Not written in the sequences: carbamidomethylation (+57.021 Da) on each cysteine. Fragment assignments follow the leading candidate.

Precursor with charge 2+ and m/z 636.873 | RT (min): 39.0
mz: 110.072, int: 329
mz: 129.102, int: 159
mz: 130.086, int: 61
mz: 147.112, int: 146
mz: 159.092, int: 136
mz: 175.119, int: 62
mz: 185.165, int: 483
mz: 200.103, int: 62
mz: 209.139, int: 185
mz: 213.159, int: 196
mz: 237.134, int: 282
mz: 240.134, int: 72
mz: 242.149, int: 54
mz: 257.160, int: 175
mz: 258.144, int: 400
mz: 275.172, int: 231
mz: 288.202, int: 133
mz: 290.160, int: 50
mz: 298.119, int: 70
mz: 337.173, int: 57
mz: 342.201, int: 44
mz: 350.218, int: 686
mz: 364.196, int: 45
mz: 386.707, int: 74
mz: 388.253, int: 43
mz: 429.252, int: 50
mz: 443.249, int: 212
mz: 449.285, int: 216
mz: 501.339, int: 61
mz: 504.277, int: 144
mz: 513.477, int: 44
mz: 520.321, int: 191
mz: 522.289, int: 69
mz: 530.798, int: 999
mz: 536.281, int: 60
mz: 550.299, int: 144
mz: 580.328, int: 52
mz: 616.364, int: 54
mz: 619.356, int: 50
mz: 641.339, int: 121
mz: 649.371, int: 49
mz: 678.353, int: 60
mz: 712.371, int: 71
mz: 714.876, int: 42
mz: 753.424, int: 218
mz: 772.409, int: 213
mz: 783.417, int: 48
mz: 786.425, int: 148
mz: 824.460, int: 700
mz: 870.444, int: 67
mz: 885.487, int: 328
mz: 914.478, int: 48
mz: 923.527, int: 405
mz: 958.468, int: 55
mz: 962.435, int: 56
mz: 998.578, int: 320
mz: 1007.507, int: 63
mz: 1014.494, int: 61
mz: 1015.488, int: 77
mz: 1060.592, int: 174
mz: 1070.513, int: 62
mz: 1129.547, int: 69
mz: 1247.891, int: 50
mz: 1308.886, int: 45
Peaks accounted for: [(147.11, "y1 +K"), (275.17, "y2 +Q"), (388.25, "y3 +I"), (501.34, "y4 +L"), (616.36, "y5 +D"), (753.42, "y6 +H"), (824.46, "y7 +A"), (923.53, "y8 +V"), (1060.59, "y9 +H"), (530.80, "y9++"), (580.33, "y10++ +V"), (213.16, "b2 +LV"), (350.22, "b3 +H"), (449.29, "b4 +V"), (520.32, "b5 +A"), (772.41, "b7 +HD"), (386.71, "b7++"), (885.49, "b8 +L"), (443.25, "b8++"), (998.58, "b9 +I"), (129.10, "y1-H2O"), (130.09, "y1-NH3"), (257.16, "y2-H2O"), (258.14, "y2-NH3"), (522.29, "y9-NH3++"), (185.17, "a2"), (209.14, "int. VH-CO"), (237.13, "int. VH"), (242.15, "int. IQ"), (342.20, "int. DLI"), (110.07, "imm. H")]
Possible peptides: {"LVHVAHDLIQK": "almost certain"}
Elemental formula: C58H97N17O15
Calculated mass: 1271.7350 Da
Matched intensity: 77%
Source protein: Protein FAM118B (FAM118B, Q9BPY3)
Protein positions: 100-110
Organism: Homo sapiens
Precursor neutral mass: 1271.731 Da
Residues whose order the peaks leave open: none

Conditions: Taxonomy: Homo sapiens. The method of fragmentation was HCD.